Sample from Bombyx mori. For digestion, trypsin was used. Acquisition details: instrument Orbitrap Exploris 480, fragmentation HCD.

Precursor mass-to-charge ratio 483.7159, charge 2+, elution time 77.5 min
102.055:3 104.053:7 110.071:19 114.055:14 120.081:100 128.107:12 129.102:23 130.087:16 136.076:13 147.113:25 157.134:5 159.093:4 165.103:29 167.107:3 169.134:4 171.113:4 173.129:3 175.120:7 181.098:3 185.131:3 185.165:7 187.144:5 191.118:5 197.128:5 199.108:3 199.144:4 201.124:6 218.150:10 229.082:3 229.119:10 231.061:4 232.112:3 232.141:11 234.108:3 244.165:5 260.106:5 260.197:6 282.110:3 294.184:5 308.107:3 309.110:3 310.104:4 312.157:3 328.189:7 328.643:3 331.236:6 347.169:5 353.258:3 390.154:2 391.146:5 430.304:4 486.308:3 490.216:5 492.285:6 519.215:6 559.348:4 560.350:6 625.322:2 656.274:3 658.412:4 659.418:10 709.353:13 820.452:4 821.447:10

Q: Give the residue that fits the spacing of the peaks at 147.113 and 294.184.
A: The observed gap, 147.071, agrees with the residue mass of phenylalanine (F), 147.068.

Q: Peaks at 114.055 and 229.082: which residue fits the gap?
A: Gap 115.027: aspartate (D), residue mass 115.027.

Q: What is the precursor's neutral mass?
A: M = (m/z − 1.00728) × 2 = 965.417 Da.

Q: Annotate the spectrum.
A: {"y1 +K": 147.113, "y2 +F": 294.184, "y4 +PT": 492.285, "b1 +[Acetyl]-A": 114.055, "b2 +D": 229.082, "y1-H2O": 129.102, "y1-NH3": 130.087, "imm M": 104.053, "imm F": 120.081}

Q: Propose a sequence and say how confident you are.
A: [Acetyl]-ADDMPTFK [98%]
Probable second peptide in the scan: FC[Carbamidomethyl]VEVLAK [z=2] - y2 218.150, b2 308.107, y3 331.236, y4 430.304, y5 559.348, y6 658.412